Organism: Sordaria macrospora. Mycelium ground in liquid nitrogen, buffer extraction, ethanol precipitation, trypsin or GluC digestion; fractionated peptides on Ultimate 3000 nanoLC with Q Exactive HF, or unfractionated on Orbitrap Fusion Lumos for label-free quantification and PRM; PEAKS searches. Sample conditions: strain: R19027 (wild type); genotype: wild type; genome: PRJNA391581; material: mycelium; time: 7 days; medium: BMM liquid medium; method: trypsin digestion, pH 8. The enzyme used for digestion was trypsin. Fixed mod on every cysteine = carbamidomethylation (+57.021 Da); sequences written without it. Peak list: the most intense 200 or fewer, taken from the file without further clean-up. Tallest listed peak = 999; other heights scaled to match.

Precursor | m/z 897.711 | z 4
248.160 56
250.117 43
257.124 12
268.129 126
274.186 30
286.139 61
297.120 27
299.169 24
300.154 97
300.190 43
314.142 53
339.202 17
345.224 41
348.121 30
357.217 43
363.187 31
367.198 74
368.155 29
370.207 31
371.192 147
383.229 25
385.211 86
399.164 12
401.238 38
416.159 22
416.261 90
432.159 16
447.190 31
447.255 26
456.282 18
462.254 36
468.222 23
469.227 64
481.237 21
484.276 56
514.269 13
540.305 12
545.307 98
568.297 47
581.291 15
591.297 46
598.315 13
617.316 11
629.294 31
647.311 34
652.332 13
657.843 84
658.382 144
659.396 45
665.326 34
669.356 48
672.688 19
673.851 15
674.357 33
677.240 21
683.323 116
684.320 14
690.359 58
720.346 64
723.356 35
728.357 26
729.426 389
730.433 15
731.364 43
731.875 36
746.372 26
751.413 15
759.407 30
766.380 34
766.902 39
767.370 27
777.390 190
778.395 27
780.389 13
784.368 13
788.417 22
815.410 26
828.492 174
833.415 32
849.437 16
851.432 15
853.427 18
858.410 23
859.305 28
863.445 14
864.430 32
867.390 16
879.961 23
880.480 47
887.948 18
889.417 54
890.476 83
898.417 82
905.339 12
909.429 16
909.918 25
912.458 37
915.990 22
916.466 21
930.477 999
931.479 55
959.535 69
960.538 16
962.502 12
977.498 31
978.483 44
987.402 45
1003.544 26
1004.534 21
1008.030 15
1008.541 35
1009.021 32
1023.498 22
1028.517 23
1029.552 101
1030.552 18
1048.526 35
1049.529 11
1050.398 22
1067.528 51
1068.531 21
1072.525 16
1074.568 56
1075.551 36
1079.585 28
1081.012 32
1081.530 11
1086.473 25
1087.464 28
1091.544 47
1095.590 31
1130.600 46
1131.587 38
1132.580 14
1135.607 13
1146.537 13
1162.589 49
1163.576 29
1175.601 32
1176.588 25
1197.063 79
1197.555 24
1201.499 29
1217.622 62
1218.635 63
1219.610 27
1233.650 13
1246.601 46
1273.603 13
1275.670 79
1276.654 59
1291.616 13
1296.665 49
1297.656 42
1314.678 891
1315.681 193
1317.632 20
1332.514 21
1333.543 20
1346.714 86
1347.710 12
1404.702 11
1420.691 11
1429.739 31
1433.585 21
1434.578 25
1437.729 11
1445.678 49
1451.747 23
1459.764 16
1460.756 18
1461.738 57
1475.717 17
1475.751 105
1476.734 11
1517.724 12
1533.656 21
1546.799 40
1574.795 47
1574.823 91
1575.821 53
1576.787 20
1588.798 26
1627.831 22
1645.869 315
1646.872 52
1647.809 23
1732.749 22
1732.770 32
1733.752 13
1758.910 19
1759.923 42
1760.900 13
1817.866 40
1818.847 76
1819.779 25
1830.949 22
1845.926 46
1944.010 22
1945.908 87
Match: AVEAINAQGIEHIDIAIANAGAMPSTVPIEEVDTK
Conf.: 99%
Theoretical neutral mass: 3586.8189 Da | Share of listed intensity explained: 47% | Order taken from the database: A1-E3, Q8-H12, A18-N19, G21-A22, T34-K35
Assignments:
- y2, 248.160
- internal-AQG, 257.124
- internal-PST-H2O, 268.129
- internal-PST, 286.139
- internal-AIN, 299.169
- b3, 300.154
- y3, 363.187
- internal-AINA, 370.207
- b4, 371.192
- internal-PSTV, 385.211
- a5, 456.282
- y4, 462.254
- internal-PIEE, 469.227
- b5, 484.276
- internal-PIEEV, 568.297
- b6-NH3, 581.291
- y5, 591.297
- b6, 598.315
- b12^2, 617.316
- b7-NH3, 652.332
- y12^2, 657.843
- b7, 669.356
- b13^2, 673.851
- internal-PIEEVD, 683.323
- internal-PIEEVD iso1, 684.320
- y6, 720.346
- y13^2, 723.356
- b14^2, 731.364
- b8-NH3, 780.389
- y7-H2O, 815.410
- y7, 833.415
- b17^2, 879.961
- y8-H2O, 912.458
- y8, 930.477
- y8 iso1, 931.479
- b20^2, 1008.030
- y9, 1029.552
- y9 iso1, 1030.552
- y10, 1130.600
- y11, 1217.622
- y11 iso1, 1218.635
- y12-H2O, 1296.665
- y12, 1314.678
- y12 iso1, 1315.681
- b13, 1346.714
- b13 iso1, 1347.710
- y28-NH3^2, 1451.747
- b14, 1461.738
- b15, 1574.823
- b15 iso1, 1575.821
- b16-H2O, 1627.831
- b16, 1645.869
- b16 iso1, 1646.872
- b17, 1758.910
- b19, 1944.010
Another precursor seems to contribute: SIVTMDVKPWDDETDMVALEAAVR (3+), giving y2 274.186, b3 300.190, y3 345.224, b4 401.238, y4 416.261, y5 545.307, b6 647.311, y7 729.426, b7 746.372, y8 828.492, y9 959.535, y11 1175.601, b15 1732.770